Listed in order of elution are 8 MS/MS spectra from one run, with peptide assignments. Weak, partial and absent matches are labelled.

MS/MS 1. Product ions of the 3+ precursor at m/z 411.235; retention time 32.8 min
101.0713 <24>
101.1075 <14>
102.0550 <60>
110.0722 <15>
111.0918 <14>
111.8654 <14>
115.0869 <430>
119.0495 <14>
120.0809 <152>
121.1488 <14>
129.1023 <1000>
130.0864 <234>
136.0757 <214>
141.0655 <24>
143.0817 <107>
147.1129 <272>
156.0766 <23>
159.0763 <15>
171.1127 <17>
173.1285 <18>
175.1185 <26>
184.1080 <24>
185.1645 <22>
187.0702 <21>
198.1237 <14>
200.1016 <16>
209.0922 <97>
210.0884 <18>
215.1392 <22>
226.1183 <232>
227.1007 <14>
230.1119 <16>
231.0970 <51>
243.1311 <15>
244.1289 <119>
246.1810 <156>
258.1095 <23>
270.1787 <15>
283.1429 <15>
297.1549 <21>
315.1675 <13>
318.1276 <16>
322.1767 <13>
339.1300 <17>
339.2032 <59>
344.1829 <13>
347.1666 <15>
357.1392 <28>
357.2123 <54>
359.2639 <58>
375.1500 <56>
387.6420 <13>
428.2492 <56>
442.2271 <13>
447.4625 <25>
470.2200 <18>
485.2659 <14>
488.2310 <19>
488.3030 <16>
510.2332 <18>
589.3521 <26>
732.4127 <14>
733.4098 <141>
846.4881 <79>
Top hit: AADKLGSTQ[Deamidated]IVK, 99%
Modifications: deamidation on Q9; Share of listed intensity explained: 63%; Protein: BPI fold-containing family B member 1 (BPIFB1, Q8TDL5)
Identified fragments: [(147.1129, "y1"), (246.1810, "y2"), (359.2639, "y3"), (488.3030, "y4"), (589.3521, "y5"), (733.4098, "y7"), (846.4881, "y8"), (143.0817, "b2"), (258.1095, "b3"), (322.1767, "b7++"), (129.1023, "y1-H2O"), (130.0864, "y1-NH3"), (115.0869, "a2"), (230.1119, "a3"), (315.1675, "internal ADK"), (318.1276, "internal STQ[Deamidated]"), (344.1829, "internal TQ[Deamidated]I"), (357.2123, "internal DKL"), (375.1500, "internal GSTQ[Deamidated]"), (428.2492, "internal ADKL"), (101.1075, "imm. K")]

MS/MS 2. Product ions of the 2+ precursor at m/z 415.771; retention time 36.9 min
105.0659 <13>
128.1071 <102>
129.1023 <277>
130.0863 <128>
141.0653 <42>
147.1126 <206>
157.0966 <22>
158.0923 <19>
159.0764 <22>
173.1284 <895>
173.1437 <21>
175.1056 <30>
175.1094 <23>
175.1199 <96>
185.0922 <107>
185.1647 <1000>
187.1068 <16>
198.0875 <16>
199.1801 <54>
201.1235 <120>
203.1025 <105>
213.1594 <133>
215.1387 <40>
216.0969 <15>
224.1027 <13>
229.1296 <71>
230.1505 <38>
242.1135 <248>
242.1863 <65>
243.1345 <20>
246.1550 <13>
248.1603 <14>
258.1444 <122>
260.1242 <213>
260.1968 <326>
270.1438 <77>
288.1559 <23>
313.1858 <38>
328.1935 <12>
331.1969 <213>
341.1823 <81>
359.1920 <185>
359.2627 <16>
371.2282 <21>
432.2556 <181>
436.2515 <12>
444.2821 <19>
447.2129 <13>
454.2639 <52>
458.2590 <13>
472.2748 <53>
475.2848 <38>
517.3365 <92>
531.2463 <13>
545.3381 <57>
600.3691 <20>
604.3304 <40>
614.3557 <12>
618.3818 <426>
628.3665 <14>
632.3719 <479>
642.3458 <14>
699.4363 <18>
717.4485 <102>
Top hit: LVTTGVLK, 90%
Modifications: none; Share of listed intensity explained: 53%
Identified fragments: [(147.1126, "y1"), (260.1968, "y2"), (359.2627, "y3"), (517.3365, "y5"), (618.3818, "y6"), (717.4485, "y7"), (213.1594, "b2"), (472.2748, "b5"), (129.1023, "y1-H2O"), (130.0863, "y1-NH3"), (242.1863, "y2-H2O"), (600.3691, "y6-H2O"), (699.4363, "y7-H2O"), (454.2639, "b5-H2O"), (185.1647, "a2"), (444.2821, "a5"), (242.1135, "internal TTG-H2O"), (258.1444, "internal TGV"), (260.1242, "internal TTG"), (359.1920, "internal VTTG"), (371.2282, "internal TGVL")]

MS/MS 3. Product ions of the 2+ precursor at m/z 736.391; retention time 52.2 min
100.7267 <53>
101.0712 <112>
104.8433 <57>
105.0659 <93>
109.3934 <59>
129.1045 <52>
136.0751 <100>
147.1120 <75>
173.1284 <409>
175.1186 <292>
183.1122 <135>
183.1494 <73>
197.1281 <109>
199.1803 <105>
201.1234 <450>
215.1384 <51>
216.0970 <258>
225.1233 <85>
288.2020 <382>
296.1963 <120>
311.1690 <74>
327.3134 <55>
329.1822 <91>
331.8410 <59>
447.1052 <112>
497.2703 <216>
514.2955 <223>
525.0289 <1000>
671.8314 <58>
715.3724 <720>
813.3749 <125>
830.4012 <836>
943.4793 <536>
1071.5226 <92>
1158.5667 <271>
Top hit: LSLSQLN[Deamidated]SNPELR, 95%
Modifications: deamidation on N7; Share of listed intensity explained: 71%; Protein: Prominin-1 (PROM1, O43490)
Identified fragments: [(175.1186, "y1"), (288.2020, "y2"), (514.2955, "y4"), (715.3724, "y6"), (830.4012, "y7"), (943.4793, "y8"), (1071.5226, "y9"), (1158.5667, "y10"), (201.1234, "b2"), (497.2703, "y4-NH3"), (813.3749, "y7-NH3"), (183.1122, "b2-H2O"), (296.1963, "b3-H2O"), (173.1284, "a2"), (216.0970, "internal SQ"), (311.1690, "internal LSQ-H2O"), (329.1822, "internal LSQ"), (101.0712, "imm. Q")]

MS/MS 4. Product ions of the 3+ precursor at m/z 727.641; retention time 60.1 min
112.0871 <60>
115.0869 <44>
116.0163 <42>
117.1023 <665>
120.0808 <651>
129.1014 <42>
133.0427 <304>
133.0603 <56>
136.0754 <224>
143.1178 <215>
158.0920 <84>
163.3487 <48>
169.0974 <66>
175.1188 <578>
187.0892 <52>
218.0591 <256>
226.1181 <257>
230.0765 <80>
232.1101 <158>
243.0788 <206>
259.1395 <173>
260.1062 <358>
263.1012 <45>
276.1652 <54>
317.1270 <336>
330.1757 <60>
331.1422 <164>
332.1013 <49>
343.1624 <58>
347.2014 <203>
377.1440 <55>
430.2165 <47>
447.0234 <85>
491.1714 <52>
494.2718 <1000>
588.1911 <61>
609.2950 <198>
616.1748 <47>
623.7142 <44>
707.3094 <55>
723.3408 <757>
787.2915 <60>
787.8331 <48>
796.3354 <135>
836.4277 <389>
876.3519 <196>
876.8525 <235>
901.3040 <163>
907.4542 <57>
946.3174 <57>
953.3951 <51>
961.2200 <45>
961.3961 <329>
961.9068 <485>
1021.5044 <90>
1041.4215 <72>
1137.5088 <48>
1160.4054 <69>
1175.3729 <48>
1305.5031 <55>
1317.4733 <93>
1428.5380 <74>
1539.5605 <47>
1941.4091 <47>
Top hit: VC[Carbamidomethyl]GLC[Carbamidomethyl]GNFDDNAINDFATR and a sodium ion in place of a proton (+21.982 Da), position not fixed by the fragments, 90%
Protein: Mucin-5B (MUC5B, Q9HC84)
Identified fragments: [(175.1188, "y1"), (276.1652, "y2"), (347.2014, "y3"), (494.2718, "y4"), (609.2950, "y5"), (723.3408, "y6"), (836.4277, "y7"), (907.4542, "y8"), (1021.5044, "y9"), (796.3354, "y14++"), (876.3519, "y15++"), (961.3961, "y17++"), (1041.4215, "y18++"), (260.1062, "b2"), (317.1270, "b3"), (430.2165, "b4"), (1160.4054, "b10"), (158.0920, "y1-NH3"), (259.1395, "y2-NH3"), (330.1757, "y3-NH3"), (787.8331, "y14-NH3++"), (232.1101, "a2"), (218.0591, "internal C[Carbamidomethyl]G"), (230.0765, "internal DN"), (263.1012, "internal DF"), (331.1422, "internal C[Carbamidomethyl]GL"), (332.1013, "internal C[Carbamidomethyl]GN"), (343.1624, "internal IND"), (377.1440, "internal NDF"), (491.1714, "internal C[Carbamidomethyl]GLC[Carbamidomethyl]"), (112.0871, "imm. R-NH3"), (120.0808, "imm. F"), (133.0427, "imm. C(cam)"), (876.8525, "y15++ isotope")]

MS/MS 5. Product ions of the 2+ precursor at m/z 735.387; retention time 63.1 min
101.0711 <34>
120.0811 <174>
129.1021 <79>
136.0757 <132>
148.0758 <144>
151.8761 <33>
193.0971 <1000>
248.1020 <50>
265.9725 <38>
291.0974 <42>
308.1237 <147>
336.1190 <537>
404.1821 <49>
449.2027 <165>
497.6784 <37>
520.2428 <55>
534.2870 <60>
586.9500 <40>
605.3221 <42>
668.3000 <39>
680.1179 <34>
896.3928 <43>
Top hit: [Carbamidomethyl]-YDLAFVVASQATK, 40%
Identified fragments: [(534.2870, "y5"), (605.3221, "y6"), (336.1190, "b2"), (449.2027, "b3"), (520.2428, "b4"), (129.1021, "y1-H2O"), (193.0971, "a1"), (308.1237, "a2"), (101.0711, "imm. Q"), (120.0811, "imm. F"), (136.0757, "imm. Y")]

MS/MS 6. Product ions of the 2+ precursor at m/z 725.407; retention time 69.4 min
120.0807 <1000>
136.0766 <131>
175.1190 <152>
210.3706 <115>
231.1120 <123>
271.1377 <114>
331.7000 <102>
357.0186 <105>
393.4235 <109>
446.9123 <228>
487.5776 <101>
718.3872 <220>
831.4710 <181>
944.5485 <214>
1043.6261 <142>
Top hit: GTFTVILNQLTSR, 90%
Modifications: none; Share of listed intensity explained: 63%; Protein: Polymeric immunoglobulin receptor (PIGR, P01833); Peptide ends: one end was not made by the enzyme
Identified fragments: [(175.1190, "y1"), (718.3872, "y6"), (831.4710, "y7"), (944.5485, "y8"), (1043.6261, "y9"), (120.0807, "imm. F")]

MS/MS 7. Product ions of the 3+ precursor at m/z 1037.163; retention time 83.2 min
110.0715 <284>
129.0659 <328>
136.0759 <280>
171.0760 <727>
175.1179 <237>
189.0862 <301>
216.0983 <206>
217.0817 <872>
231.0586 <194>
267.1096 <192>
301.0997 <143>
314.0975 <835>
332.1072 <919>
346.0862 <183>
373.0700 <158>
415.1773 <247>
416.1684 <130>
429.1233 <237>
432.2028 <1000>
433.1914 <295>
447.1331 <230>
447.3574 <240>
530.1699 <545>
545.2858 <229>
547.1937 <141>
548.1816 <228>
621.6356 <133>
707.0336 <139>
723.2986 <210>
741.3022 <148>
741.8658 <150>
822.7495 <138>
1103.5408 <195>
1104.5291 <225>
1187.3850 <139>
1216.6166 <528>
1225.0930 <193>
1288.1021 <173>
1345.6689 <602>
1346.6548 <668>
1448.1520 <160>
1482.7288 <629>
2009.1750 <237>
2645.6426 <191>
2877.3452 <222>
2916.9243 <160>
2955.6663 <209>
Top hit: TN[Deamidated]DDTIDFDYTVLLHELSTQEIIPC[Carbamidomethyl]R, 85%
Modifications: deamidation on N2 and carbamidomethylation on C25; Share of listed intensity explained: 63%; Protein: Retinoic acid receptor responder protein 1 (RARRES1, P49788)
Identified fragments: [(175.1179, "y1"), (432.2028, "y3"), (545.2858, "y4"), (1103.5408, "y9"), (1216.6166, "y10"), (1345.6689, "y11"), (1482.7288, "y12"), (741.8658, "y12++"), (1225.0930, "y20++"), (217.0817, "b2"), (332.1072, "b3"), (447.1331, "b4"), (548.1816, "b5"), (415.1773, "y3-NH3"), (314.0975, "b3-H2O"), (429.1233, "b4-H2O"), (530.1699, "b5-H2O"), (189.0862, "a2"), (231.0586, "internal N[Deamidated]D"), (267.1096, "internal HE"), (346.0862, "internal N[Deamidated]DD"), (110.0715, "imm. H"), (136.0759, "imm. Y")]

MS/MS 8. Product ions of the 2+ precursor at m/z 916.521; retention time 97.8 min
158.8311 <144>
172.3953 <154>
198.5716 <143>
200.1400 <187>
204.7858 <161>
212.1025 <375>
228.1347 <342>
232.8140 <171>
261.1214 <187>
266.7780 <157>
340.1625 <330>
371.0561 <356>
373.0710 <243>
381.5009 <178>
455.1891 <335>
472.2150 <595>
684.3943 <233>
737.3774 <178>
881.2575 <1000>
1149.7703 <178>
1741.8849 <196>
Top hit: NIITEIIHSILLPNQN, 85%
Modifications: none; Share of listed intensity explained: 38%; Protein: BPI fold-containing family B member 1 (BPIFB1, Q8TDL5); Peptide ends: one end was not made by the enzyme
Identified fragments: [(261.1214, "y2"), (472.2150, "y4"), (228.1347, "b2"), (684.3943, "b6"), (455.1891, "y4-NH3"), (200.1400, "a2"), (340.1625, "internal PNQ")]

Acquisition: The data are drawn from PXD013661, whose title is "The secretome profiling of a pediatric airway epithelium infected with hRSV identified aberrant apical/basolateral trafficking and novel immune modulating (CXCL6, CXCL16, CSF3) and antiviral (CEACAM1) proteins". This one is from Homo sapiens. Secretome of well-differentiated pediatric bronchial epithelial cultures was profiled after hRSV infection or mock infection. Apical and basolateral secretions were collected at 96 hours post-infection from cultures of three donors and compared by label-free proteomics. TCA/acetone precipitation, RapiGest, reduction/alkylation, trypsin digestion, C18 stage-tip desalting; nanoLC (C18, 90 min gradient) on Q Exactive, data-dependent HCD, label-free. The sample: material: well-differentiated pediatric bronchial epithelial cell culture secretome; time: 96 hours post-infection. The proteins had been digested by trypsin. Instrument: Q Exactive (fragmentation by HCD).